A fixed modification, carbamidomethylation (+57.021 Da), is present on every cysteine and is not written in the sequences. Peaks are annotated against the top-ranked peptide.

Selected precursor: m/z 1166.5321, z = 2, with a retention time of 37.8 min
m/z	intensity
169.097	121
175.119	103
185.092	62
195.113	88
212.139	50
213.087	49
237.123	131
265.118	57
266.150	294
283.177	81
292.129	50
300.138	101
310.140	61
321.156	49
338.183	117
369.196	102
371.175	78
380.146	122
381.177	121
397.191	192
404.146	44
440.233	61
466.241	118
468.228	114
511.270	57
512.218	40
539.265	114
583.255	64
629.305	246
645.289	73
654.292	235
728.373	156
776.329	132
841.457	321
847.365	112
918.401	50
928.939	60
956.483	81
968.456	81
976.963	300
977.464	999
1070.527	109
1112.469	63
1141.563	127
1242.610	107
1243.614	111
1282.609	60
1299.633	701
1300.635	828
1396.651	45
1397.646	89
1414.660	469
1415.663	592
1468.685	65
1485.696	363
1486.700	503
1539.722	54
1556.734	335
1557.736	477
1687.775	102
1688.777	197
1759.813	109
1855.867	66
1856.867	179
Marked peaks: 1300.635 is y11 M+1; 1299.633 is y11; 1415.663 is y12 M+1; 1486.700 is y13 M+1; 1557.736 is y14 M+1; 1414.660 is y12; 1485.696 is y13; 1556.734 is y14; 841.457 is y6; 976.963 is y18²⁺; 266.150 is int PPA; 629.305 is y4; 1688.777 is y15 M+1; 397.191 is int PPAM; 728.373 is y5; 776.329 is b7; 237.123 is a2; 1141.563 is y9; 380.146 is b3; 169.097 is int PA; 381.177 is int DPPA; 466.241 is y3; 338.183 is y2; 539.265 is int PPAMAA; 468.228 is int PPAMA; 847.365 is b8; 1243.614 is y10 M+1; 1070.527 is y8; 1242.610 is y10; 175.119 is y1; 1687.775 is y15; 300.138 is int PAM; 1397.646 is y12-NH3; 195.113 is int PP; 968.456 is y18-NH3²⁺; 956.483 is y7; 371.175 is int PAMA; 645.289 is b6; 1855.867 is y17; 185.092 is int DP-CO; 310.140 is int DPP; 1282.609 is y11-NH3; 265.118 is b2; 292.129 is int YQ; 918.401 is b9; 213.087 is int DP; 321.156 is y2-NH3; 1396.651 is y12-H2O
Putative peptide: TYDPPAMAAN[+0.9840]GTANDIVYQYR
Confidence: 98%
PTMs: deamidation on N10 | Molecular formula: C102H150N26O35S | Theoretical neutral mass: 2331.0478 Da | Explained intensity: 80% | Bond coverage: 18 of 20 | Species: Flavobacterium johnsoniae | Observed mass: 2331.050 Da | Order taken from the database: T1-Y2, P5-A6

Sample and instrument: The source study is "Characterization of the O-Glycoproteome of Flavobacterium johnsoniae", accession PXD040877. Sample: Flavobacterium johnsoniae UW101. Experimental condition: strain: UW101; extract: SDS-PAGE gel bands, trypsin digest. Digest: trypsin. Measurements were performed with Orbitrap Fusion Lumos as the instrument.